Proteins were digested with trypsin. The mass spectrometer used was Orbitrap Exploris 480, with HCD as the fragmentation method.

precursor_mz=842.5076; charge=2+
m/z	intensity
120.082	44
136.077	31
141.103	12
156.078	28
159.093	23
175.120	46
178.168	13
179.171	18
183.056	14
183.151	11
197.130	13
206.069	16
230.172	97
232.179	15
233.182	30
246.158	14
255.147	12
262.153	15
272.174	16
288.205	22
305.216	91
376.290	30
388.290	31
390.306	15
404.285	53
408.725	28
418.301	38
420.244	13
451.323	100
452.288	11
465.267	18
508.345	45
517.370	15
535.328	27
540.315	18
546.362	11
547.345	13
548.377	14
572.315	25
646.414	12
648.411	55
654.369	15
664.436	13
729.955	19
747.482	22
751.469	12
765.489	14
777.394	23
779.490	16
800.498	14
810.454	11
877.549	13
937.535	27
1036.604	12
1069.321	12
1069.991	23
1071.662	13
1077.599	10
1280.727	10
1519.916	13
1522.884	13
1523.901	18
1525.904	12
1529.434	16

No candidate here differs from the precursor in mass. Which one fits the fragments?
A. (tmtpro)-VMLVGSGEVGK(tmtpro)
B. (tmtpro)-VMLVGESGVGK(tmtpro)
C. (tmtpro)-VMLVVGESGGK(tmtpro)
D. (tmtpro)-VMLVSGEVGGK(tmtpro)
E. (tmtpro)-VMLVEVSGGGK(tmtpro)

Candidate B, (tmtpro)-VMLVGESGVGK(tmtpro).

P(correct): 0.99
Ions assigned: {"451.323": "y1+", "508.345": "y2+", "664.436": "y4+", "751.469": "y5+", "937.535": "y7+", "1036.604": "y8+", "1280.727": "y10+", "404.285": "b1+", "535.328": "b2+", "648.411": "b3+", "747.482": "b4+", "1077.599": "b8+", "376.290": "a1+", "305.216": "intact tag"}